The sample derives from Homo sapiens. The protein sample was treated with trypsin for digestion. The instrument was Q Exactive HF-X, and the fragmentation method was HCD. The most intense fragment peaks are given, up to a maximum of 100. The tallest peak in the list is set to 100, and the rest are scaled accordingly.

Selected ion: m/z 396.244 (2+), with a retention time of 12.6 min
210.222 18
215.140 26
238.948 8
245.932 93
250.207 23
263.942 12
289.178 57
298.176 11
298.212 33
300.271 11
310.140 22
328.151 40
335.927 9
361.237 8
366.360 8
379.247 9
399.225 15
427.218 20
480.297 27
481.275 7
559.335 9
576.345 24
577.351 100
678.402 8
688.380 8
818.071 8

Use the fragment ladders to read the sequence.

Precursor neutral mass is 790.473 Da (m/z 396.244, charge state 2+).

y series | from C-terminus | start H2O + H+ (19.018):
y(n) 250.207: +231.189 = an unresolved gap
y(n) 379.247: +129.040 = E
y(n) 480.297: +101.050 = T
y(n) 577.351: +97.054 = P
y(n) 678.402: +101.051 = T
The gap from the last y ion to the whole peptide (MH+) is 113.08, which corresponds to L/I

Together the steps give LTPTE[231.189], with each open stretch written as its mass. L = Leu or Ile.

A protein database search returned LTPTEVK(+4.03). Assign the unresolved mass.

Gap 231.189 -> VK(+4.03) (231.188)
Total: 790.474 Da calculated, 790.473 Da from the precursor.

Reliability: very high, 99%
Annotation: 215.140 (b2), 250.207 (y2), 289.178 (y5²⁺), 310.140 (internal PTE-H2O), 328.151 (internal PTE), 361.237 (y3-H2O), 379.247 (y3), 427.218 (internal PTEV), 480.297 (y4), 559.335 (y5-H2O), 577.351 (y5), 678.402 (y6)